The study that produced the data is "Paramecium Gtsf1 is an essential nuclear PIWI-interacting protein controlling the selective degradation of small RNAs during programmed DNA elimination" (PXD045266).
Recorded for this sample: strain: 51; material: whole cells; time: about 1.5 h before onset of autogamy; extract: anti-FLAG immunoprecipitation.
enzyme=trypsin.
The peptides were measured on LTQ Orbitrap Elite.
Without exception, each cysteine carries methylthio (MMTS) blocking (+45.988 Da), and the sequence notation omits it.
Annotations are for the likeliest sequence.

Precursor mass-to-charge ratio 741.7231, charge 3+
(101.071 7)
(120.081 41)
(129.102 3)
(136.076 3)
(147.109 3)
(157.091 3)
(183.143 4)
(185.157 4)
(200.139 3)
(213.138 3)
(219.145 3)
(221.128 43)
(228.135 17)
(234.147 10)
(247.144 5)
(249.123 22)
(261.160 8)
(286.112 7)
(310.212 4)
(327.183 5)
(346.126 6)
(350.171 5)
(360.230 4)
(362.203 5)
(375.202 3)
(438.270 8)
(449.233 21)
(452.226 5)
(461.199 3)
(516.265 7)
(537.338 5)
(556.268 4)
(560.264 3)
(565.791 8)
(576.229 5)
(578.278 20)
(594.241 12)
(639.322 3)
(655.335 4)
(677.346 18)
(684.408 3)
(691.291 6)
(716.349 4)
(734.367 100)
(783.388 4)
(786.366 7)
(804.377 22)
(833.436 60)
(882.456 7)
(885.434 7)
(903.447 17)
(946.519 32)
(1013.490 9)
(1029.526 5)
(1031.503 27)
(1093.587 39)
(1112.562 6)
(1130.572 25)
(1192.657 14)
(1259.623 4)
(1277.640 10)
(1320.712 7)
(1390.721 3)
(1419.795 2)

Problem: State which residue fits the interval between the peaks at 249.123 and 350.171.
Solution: That is a gap of 101.048, so it matches threonine (T) (residue mass 101.048).

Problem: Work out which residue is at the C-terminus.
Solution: Lysine, i.e. K.

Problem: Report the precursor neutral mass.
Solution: Neutral mass: 2222.147 Da; formula: (m/z − 1.00728) × 3.

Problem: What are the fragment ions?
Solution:
immonium Q: 101.07
immonium F: 120.08
y1-18: 129.10
int(VQ-28): 200.14
a2: 221.13
int(VQ): 228.14
y2: 234.15
int(VF): 247.14
b2: 249.12
int(FL): 261.16
int(PIV): 310.21
int(TED): 346.13
b3: 350.17
int(VFL): 360.23
y3: 362.20
int(QVF): 375.20
int(PIVQ): 438.27
y4: 449.23
b4-18: 461.20
int(PIVQV): 537.34
y5-18: 560.26
b5-18: 576.23
y5: 578.28
b5: 594.24
y6: 677.35
int(PIVQVF): 684.41
b6: 691.29
y7: 734.37
b7-18: 786.37
b7: 804.38
y8: 833.44
b8-18: 885.43
b8: 903.45
y9: 946.52
b9-18: 1013.49
b9: 1031.50
y10: 1093.59
b10-18: 1112.56
b10: 1130.57
y11: 1192.66
b11-18: 1259.62
b11: 1277.64
y12: 1320.71
b12: 1390.72
y13: 1419.80

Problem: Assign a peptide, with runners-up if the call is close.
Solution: TFTEDPIVQVFLVGVESQSK
Certainty: 0.99

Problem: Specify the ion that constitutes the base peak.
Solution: m/z 734.367 corresponds to y7, i.e. the last 7 residues (GVESQSK), charge 1+.